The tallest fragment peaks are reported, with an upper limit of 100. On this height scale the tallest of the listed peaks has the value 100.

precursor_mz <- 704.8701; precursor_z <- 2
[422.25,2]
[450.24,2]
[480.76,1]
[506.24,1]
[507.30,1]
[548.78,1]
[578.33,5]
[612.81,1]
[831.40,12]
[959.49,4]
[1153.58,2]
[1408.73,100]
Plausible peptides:
1) ALAGHKPVEAMER, probability 0.99
Modifications: none
Explained intensity: 97%
Bond coverage: 6 of 12
Taxon: Akkermansia muciniphila
Neutral mass: 1407.726 Da
Order not fixed by the main ion series: A1-L2, P7-E9, A10-R13
What each peak is: [(506.24, "y4"), (831.40, "y7 +PVE"), (959.49, "y8 +K"), (548.78, "y9^2+ +H"), (1153.58, "y10 +G"), (612.81, "y11^2+ +A"), (450.24, "b5"), (578.33, "b6 +K"), (1408.73, "parent")]

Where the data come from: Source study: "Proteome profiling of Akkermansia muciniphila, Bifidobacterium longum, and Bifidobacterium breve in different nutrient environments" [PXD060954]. In terms of species, the sample is from Akkermansia muciniphila ATCC BAA-835. Cell pellets lysed in 8 M urea, reduced, FASP alkylation and trypsin digestion, C18 ZipTip desalting; nanoElute C18 (25 cm Aurora) separation on a timsTOF Pro in positive DDA-PASEF mode; spectral counting (NSAF) quantification. The sample: strain: ATCC BAA-835; treatment: monoculture; medium: BHI base medium; material: cell pellet; time: 24 h. Peptides were generated by digestion with trypsin. For these measurements the instrument was timsTOF Pro.